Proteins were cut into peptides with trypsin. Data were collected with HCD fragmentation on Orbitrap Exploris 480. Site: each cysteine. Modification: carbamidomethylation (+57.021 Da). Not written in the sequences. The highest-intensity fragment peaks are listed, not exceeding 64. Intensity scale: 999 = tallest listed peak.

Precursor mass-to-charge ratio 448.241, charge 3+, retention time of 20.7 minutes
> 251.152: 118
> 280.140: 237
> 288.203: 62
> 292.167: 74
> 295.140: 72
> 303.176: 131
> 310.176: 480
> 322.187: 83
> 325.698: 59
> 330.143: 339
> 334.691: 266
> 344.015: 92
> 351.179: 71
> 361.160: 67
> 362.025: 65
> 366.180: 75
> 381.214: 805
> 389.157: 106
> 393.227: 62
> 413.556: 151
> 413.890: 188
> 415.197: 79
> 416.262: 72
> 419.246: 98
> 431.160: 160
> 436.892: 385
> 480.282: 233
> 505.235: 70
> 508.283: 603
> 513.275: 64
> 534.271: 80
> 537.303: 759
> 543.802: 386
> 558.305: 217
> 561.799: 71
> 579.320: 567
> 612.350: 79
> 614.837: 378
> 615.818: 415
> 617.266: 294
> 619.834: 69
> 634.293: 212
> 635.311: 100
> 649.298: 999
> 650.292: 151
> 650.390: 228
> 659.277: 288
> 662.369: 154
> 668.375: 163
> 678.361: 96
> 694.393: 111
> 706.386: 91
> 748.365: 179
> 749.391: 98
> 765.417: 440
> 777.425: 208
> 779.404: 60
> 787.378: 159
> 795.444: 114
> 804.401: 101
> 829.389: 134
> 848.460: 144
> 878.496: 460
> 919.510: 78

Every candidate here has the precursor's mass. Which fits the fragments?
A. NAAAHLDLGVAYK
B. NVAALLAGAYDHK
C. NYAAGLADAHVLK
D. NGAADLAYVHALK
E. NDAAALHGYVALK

A = NAAAHLDLGVAYK.

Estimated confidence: 99%
Peak assignments: 251.15 = int HL | 280.14 = int AAH | 292.17 = y2-H2O | 310.18 = y2 | 322.19 = int AHL | 325.70 = y6^2+ | 351.18 = int AAAH | 366.18 = int HLD | 381.21 = y3 | 393.23 = int AAHL | 480.28 = y4 | 508.28 = y9^2+ | 537.30 = y5 | 543.80 = y10^2+ | 579.32 = y11^2+ | 614.84 = y12^2+ | 650.39 = y6 | 765.42 = y7 | 878.50 = y8